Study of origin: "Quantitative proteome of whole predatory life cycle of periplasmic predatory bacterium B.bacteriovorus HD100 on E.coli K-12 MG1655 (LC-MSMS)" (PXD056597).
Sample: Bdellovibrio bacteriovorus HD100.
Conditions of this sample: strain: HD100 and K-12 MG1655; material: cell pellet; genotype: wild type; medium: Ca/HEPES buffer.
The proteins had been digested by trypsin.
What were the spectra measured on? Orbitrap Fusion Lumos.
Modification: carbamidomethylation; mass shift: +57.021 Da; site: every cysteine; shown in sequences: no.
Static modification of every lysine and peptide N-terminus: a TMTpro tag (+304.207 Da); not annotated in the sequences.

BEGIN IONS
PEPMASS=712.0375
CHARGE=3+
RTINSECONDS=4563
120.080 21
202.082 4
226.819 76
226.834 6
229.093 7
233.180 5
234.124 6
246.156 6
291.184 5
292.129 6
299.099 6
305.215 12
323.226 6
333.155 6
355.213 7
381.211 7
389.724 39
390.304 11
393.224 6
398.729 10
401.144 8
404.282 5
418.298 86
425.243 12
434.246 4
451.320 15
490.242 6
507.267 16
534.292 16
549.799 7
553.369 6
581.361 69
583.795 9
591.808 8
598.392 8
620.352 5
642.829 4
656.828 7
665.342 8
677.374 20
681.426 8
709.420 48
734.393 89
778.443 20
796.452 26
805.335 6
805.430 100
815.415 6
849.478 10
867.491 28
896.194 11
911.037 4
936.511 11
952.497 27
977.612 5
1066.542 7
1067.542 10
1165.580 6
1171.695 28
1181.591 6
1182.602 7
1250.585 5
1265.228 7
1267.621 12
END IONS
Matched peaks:
246.16 → y2
393.22 → y3
507.27 → y4
620.35 → y5
677.37 → y6
734.39 → y7
805.43 → y8
952.50 → y9
1066.54 → y10
1267.62 → y12
418.30 → b1
581.36 → b2
709.42 → b3
796.45 → b4
867.49 → b5
1182.60 → b8
490.24 → y4-NH3
1250.59 → y12-NH3
778.44 → b4-H2O
849.48 → b5-H2O
936.51 → b6-H2O
1165.58 → b8-NH3
390.30 → a1
553.37 → a2
681.43 → a3
202.08 → internal SN
229.09 → internal NN
292.13 → internal YQ
333.16 → internal NFA
120.08 → imm F
305.22 → cleaved tag
Best match: LYQSASNNFAGGLNFAR
Match confidence: very high, 99%
Molecular formula: C89[13C]7H145N25[15N]2O28
Calculated monoisotopic mass: 2133.0928 Da
Precursor mass error: -1.0 ppm
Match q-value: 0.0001
Protein's organism: Bdellovibrio bacteriovorus
Measured neutral mass: 2133.091 Da